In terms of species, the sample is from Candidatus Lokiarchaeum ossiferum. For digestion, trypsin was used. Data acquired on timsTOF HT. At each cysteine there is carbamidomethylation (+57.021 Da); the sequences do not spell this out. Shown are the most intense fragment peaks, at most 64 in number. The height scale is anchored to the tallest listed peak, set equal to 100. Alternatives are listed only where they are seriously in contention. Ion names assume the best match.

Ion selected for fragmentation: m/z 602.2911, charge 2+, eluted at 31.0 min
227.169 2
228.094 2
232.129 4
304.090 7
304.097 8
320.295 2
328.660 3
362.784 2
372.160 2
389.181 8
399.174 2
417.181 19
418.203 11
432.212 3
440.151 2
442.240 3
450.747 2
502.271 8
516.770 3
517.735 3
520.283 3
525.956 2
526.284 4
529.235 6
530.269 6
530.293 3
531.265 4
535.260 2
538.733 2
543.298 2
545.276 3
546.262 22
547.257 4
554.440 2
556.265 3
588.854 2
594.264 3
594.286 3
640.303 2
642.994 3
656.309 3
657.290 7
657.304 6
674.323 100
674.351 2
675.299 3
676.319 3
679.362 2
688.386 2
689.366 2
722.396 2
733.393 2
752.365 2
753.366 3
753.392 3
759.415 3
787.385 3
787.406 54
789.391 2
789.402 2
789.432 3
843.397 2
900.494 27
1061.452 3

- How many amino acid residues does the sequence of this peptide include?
  Length: 11 residues.

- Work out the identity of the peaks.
  304.097 -> b3, 328.660 -> y6-H2O++, 399.174 -> b4-H2O, 417.181 -> b4, 418.203 -> y4, 442.240 -> y8-NH3++, 450.747 -> y8++, 502.271 -> a5, 529.235 -> y5-NH3, 530.269 -> b5, 546.262 -> y5, 640.303 -> b6-H2O, 656.309 -> y6-H2O, 657.290 -> y6-NH3, 674.323 -> y6, 787.406 -> y7, 843.397 -> b8, 900.494 -> y8

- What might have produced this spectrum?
  N(+0.98)GMLIQQGEGR
ID confidence: probable, 95%
Next best: none

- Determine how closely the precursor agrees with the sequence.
  Referenced to the computed m/z of 602.2930, the error is -3.1 ppm.

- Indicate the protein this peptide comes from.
  Gelsolin-like domain-containing protein (NEF87_004102, A0ABY6HY72), residues 264 to 274.

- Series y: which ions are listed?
  y4, y5, y6, y7 and y8.

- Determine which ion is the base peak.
  The peak at m/z 674.323 comes from y6, that is, the last 6 residues (QQGEGR), charge 1+.